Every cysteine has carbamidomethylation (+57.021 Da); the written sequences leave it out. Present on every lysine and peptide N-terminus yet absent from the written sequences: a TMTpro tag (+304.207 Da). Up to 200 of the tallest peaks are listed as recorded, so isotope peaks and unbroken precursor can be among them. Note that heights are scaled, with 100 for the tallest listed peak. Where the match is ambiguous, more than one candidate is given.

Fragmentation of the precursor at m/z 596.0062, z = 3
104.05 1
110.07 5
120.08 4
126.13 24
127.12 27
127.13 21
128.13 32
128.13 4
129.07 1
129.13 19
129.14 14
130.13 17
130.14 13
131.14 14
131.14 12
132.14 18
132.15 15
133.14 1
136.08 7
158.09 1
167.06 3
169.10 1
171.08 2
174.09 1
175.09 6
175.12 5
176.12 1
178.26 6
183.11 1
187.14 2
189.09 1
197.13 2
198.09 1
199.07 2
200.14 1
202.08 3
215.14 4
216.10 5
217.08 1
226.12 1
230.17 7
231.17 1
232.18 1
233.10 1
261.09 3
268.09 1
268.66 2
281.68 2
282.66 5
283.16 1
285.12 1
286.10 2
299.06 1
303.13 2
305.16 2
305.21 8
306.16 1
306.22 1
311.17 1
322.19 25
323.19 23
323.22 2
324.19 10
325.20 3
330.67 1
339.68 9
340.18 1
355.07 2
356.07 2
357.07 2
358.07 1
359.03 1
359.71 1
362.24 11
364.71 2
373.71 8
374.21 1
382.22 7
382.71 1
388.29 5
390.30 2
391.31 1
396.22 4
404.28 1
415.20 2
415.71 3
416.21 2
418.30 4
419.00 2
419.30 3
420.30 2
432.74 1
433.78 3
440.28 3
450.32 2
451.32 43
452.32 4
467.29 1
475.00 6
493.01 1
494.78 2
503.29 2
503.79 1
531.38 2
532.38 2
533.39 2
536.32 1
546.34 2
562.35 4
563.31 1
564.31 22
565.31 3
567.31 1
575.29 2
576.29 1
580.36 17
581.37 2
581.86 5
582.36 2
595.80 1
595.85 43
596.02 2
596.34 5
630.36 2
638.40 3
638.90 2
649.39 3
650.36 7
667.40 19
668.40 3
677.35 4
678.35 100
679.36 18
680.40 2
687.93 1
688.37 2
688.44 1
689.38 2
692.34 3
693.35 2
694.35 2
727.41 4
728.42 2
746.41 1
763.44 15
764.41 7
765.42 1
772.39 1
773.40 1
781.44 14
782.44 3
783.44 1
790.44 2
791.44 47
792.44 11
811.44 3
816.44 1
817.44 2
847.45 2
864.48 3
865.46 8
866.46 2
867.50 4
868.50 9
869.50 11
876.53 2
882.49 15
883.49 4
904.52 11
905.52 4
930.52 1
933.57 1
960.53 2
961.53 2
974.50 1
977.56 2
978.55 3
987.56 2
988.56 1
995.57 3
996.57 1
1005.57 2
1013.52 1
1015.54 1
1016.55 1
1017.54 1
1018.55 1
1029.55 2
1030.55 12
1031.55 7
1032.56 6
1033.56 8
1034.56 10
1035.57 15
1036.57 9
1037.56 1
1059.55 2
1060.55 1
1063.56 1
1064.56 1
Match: GW[Oxidation]NILTNSEK
Match probability: 0.90
Modifications: oxidation on W2 | Calculated mass: 1784.9918 Da | Intensity explained: 60% | Backbone bonds with an ion: 9 of 9 | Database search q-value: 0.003 | Neutral mass: 1784.997 Da | Residues the ladder does not order: none
Ion assignments:
451.32 y1+
580.36 y2+
667.40 y3+
781.44 y4+
882.49 y5+
995.57 y6+
362.24 b1+
564.31 b2+
678.35 b3+
791.44 b4+
904.52 b5+
1005.57 b6+
562.35 y2-H2O+
281.68 y2-H2O++
649.39 y3-H2O+
764.41 y4-NH3+
382.71 y4-NH3++
864.48 y5-H2O+
865.46 y5-NH3+
432.74 y5-H2O++
977.56 y6-H2O+
978.55 y6-NH3+
987.56 b6-H2O+
536.32 a2+
650.36 a3+
763.44 a4+
876.53 a5+
174.09 internal NS-CO
187.14 internal LT-CO
189.09 internal SE-CO
197.13 internal LT-H2O
198.09 internal TN-H2O
199.07 internal SE-H2O
202.08 internal NS
215.14 internal LT
216.10 internal TN
217.08 internal SE
285.12 internal TNS-H2O
303.13 internal TNS
305.21 whole tag
126.13 reporter
127.12 reporter
127.13 reporter
128.13 reporter
128.13 reporter
129.13 reporter
129.14 reporter
130.13 reporter
130.14 reporter
131.14 reporter
131.14 reporter
132.14 reporter
132.15 reporter
133.14 reporter
306.22 whole tag 13C
452.32 y1+ 13C
565.31 b2+ 13C
581.37 y2+ 13C
668.40 y3+ 13C
679.36 b3+ 13C
765.42 y4-NH3+ 13C
782.44 y4+ 13C
783.44 y4+ 13C2
792.44 b4+ 13C
866.46 y5-NH3+ 13C
883.49 y5+ 13C
905.52 b5+ 13C
988.56 b6-H2O+ 13C
996.57 y6+ 13C

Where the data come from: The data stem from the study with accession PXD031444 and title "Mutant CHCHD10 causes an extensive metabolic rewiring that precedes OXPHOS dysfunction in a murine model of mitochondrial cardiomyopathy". The sample is from Mus musculus. Conditions of this sample: material: heart. Cleavage enzyme: trypsin. Fragmentation: HCD; instrument: Orbitrap Fusion Lumos.